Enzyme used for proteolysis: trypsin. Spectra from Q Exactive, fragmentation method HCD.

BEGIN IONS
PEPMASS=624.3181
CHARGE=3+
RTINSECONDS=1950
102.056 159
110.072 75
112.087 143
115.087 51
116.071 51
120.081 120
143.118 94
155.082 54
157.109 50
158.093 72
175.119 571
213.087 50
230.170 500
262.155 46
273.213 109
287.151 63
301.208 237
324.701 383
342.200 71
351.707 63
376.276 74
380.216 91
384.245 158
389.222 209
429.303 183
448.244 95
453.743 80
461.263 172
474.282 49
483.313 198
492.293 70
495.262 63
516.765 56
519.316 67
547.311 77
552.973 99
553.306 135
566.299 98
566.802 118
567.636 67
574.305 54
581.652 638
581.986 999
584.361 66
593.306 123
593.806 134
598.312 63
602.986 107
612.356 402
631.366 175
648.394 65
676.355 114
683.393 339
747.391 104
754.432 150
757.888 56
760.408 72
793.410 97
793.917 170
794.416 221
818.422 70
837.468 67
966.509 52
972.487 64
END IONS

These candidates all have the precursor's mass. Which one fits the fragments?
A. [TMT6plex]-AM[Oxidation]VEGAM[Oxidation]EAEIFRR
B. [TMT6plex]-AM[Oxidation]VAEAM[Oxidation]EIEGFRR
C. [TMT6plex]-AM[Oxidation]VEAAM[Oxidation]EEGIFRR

Candidate C. b and y ion matches: 5 for A, 8 for B and 11 for C.

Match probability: 99%
Fragment ions: 102.056 E immonium | 112.087 R-NH3 immonium | 120.081 F immonium | 157.109 y1-H2O | 158.093 y1-NH3 | 175.119 y1 | 230.170 whole tag | 273.213 a1 | 301.208 b1 | 324.701 y5^2 | 380.216 y6-H2O^2 | 384.245 b2-CH4SO | 389.222 y6^2 | 448.244 b2 | 453.743 y7^2 | 461.263 y3-NH3 | 474.282 int(GIFR) | 483.313 b3-CH4SO | 519.316 a3 | 547.311 b3 | 602.986 prec-CH4SO^3 | 612.356 b4-CH4SO | 631.366 y5-NH3 | 648.394 y5 | 676.355 b4 | 683.393 b5-CH4SO | 747.391 b5 | 754.432 b6-CH4SO | 760.408 y6-NH3 | 818.422 b6